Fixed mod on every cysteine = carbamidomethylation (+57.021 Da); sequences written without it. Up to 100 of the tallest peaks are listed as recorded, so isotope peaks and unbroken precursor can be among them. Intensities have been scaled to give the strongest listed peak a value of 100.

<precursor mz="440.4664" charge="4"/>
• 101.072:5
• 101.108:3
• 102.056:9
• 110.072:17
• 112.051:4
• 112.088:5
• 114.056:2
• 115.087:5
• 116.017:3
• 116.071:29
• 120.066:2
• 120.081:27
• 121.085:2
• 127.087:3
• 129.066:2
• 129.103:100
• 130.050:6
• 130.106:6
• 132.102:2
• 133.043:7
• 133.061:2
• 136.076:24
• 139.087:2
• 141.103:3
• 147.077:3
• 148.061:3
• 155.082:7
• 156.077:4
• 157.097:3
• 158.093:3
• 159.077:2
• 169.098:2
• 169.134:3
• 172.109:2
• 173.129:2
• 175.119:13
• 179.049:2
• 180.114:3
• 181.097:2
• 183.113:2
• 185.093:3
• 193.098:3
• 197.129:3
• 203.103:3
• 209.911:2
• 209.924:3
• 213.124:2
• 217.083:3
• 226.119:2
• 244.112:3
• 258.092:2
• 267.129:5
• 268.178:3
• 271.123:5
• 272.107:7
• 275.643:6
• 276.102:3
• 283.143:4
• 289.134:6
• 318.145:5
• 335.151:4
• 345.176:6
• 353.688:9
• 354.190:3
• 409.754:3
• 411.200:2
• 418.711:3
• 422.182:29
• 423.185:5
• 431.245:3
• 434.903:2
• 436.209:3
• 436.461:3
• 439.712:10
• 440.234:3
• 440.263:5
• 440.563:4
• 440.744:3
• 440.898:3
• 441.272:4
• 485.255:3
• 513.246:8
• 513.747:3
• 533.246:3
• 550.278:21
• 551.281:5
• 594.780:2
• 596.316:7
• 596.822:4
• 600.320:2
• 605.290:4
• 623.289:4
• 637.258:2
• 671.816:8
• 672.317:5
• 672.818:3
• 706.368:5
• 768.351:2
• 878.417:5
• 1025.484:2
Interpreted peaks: y1 +R = 175.119 | y2 +C = 335.151 | y3 +S = 422.182 | y4 +K = 550.278 | y4 2+ = 275.643 | y6 +GV = 706.368 | y6 2+ = 353.688 | y7 2+ +D = 411.200 | y8 +G = 878.417 | y9 +F = 1025.484 | y9 2+ = 513.246 | y10 2+ +Y = 594.780 | y11 2+ +G = 623.289 | y12 2+ +P = 671.816 | b2 +KC = 289.134 | b11 2+ = 605.290 | y1-NH3 = 158.093 | y4-NH3 = 533.246 | y4-NH3 2+ = 267.129 | y6-NH3 2+ = 345.176 | b2-H2O = 271.123 | b2-NH3 = 272.107 | a1 = 101.108 | p-NH3 4+ = 436.209 | internal PGY = 318.145 | internal PGYFGD = 637.258 | immonium R-NH3 = 112.088 | immonium F = 120.081 | immonium C(cam) = 133.043 | immonium Y = 136.076 | immonium F isotope = 121.085 | y6 2+ isotope = 354.190 | y3 isotope = 423.185 | p-NH3 4+ isotope = 436.461 | y9 2+ isotope = 513.747 | y4 isotope = 551.281 | y12 2+ isotope = 672.317 | y12 2+ 2nd isotope = 672.818
Candidate: KCKPGYFGDGVKSCR
Assignment confidence: high
PTMs: only the fixed ones
Calculated mass: 1757.8341 Da
Precursor error: +1.3 ppm
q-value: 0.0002
Residues whose order the peaks leave open: K1-C2, G10-V11

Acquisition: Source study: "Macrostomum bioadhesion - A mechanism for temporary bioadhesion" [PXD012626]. Sample: Macrostomum lignano. Conditions of this sample: strain: DV1; material: tail tissue; extract: deglycosylated. enzyme=Lys-N. The instrument was Q Exactive, and the fragmentation method was HCD.